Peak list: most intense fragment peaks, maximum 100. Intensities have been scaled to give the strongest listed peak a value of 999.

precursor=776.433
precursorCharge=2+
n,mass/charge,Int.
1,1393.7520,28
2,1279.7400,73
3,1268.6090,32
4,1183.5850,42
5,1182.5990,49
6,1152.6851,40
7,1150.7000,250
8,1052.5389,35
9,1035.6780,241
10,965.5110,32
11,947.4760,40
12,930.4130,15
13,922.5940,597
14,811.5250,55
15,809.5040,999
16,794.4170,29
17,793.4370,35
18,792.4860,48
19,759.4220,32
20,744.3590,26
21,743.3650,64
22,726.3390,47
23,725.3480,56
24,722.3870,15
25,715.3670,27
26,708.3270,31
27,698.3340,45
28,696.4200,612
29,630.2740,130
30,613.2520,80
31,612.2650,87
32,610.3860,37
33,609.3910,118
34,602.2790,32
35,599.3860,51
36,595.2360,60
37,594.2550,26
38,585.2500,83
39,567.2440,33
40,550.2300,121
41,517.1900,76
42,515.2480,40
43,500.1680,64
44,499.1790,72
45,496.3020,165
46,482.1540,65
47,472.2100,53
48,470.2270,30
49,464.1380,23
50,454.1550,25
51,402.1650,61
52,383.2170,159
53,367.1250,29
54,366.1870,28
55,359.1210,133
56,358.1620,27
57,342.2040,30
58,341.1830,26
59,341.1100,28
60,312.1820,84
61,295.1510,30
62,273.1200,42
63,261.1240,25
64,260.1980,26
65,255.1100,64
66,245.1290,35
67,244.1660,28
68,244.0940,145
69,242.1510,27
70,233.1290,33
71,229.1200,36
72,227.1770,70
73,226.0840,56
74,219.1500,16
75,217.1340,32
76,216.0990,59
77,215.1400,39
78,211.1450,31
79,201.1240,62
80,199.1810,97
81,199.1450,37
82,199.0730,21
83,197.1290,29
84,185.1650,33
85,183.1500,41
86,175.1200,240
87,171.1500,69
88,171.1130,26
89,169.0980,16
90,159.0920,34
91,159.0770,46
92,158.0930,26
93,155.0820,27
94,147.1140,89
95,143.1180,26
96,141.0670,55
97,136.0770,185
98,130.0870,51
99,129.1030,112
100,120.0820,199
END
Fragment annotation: 141.07 (b2-H2O), 158.09 (y1-NH3), 159.08 (b2), 175.12 (y1), 199.18 (int(LI-CO)), 201.12 (int(IS)), 216.10 (int(TN)), 226.08 (int(NE-H2O)), 227.18 (int(LI)), 229.12 (int(DL)), 244.09 (int(NE)), 245.13 (a3), 255.11 (b3-H2O), 273.12 (b3), 295.15 (y2-NH3), 312.18 (y2), 341.11 (int(NED-H2O)), 342.20 (int(DLI)), 358.16 (int(EDL)), 359.12 (int(NED)), 366.19 (y3-NH3), 383.22 (y3), 402.17 (b4), 472.21 (int(NEDL)), 496.30 (y4), 499.18 (b5-H2O), 500.17 (b5-NH3), 517.19 (b5), 602.28 (a6), 609.39 (y5), 612.27 (b6-H2O), 613.25 (b6-NH3), 630.27 (b6), 696.42 (y6), 715.37 (a7), 725.35 (b7-H2O), 726.34 (b7-NH3), 743.37 (b7), 792.49 (y7-NH3), 809.50 (y7), 922.59 (y8), 1035.68 (y9), 1150.70 (y10), 1279.74 (y11)
Peptide matches:
1. GTNEDLIISILAHR - very strong, 99%
PTMs: none
Chemical formula: C67H114N20O22
Bond coverage: 12 of 13
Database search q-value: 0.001
Protein's organism: Arabidopsis thaliana
Precursor neutral mass: 1550.851 Da
Order taken from the database: G1-T2

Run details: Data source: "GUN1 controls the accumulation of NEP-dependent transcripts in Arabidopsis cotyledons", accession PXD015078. The analysed material came from Arabidopsis thaliana. Conditions of this sample: strain: Col-0; genotype: wild type; material: seedlings (cotyledons); treatment: lincomycin; time: 6 days after sowing; extract: soluble protein fraction. Protease used: trypsin. Analysis was carried out on Q Exactive.